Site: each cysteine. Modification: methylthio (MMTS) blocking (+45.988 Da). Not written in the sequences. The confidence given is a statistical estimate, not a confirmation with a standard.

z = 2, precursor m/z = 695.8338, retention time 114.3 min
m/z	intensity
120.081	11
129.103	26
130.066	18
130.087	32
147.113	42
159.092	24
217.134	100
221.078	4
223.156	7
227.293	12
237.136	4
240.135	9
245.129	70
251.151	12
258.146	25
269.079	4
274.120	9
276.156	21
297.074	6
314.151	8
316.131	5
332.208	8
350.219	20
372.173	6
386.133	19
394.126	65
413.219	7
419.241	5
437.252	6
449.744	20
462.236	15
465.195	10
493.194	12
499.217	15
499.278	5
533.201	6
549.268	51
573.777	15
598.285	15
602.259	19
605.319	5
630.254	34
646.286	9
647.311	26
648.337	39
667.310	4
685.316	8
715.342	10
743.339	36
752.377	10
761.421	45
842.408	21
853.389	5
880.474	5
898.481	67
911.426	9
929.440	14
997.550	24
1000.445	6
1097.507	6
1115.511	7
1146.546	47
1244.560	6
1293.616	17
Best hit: PFCVHLVSWEK
Estimated probability: 99%
Competing matches: none close
Calculated monoisotopic mass: 1389.6573 Da
Intensity explained: 88%
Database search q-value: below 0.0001
Residues the ladder does not order: none
Explained peaks:
120.081 imm. F
129.103 y1-H2O
130.087 y1-NH3
147.113 y1
159.092 imm. W
217.134 a2
223.156 int(HL-CO)
237.136 int(VH)
245.129 b2
251.151 int(HL)
258.146 y2-H2O
269.079 int(FC-CO)
274.120 int(SW)
276.156 y2
297.074 int(FC)
316.131 int(WE)
350.219 int(VHL)
372.173 b6++
386.133 int(CVH)
394.126 b3
437.252 int(HLVS)
449.744 y7++
462.236 y3
493.194 b4
499.217 int(CVHL)
499.278 y8++
533.201 int(FCVH)
549.268 y4
573.777 y9++
602.259 a5
630.254 b5
647.311 y10++
648.337 y5
715.342 a6
743.339 b6
761.421 y6
842.408 b7
880.474 y7-H2O
898.481 y7
911.426 b8-H2O
929.440 b8
997.550 y8
1097.507 b9-H2O
1115.511 b9
1146.546 y9
1244.560 b10
1293.616 y10

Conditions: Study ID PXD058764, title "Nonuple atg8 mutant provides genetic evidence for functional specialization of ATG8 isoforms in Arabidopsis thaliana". Organism(s): Arabidopsis thaliana. Sample conditions: strain: Col-0; material: seedlings, 7-day-old; extract: streptavidin pull-down of biotinylated proteins, on-bead trypsin digest. For digestion, trypsin was used. MS2 spectra: HCD, acquired on Orbitrap Exploris 480.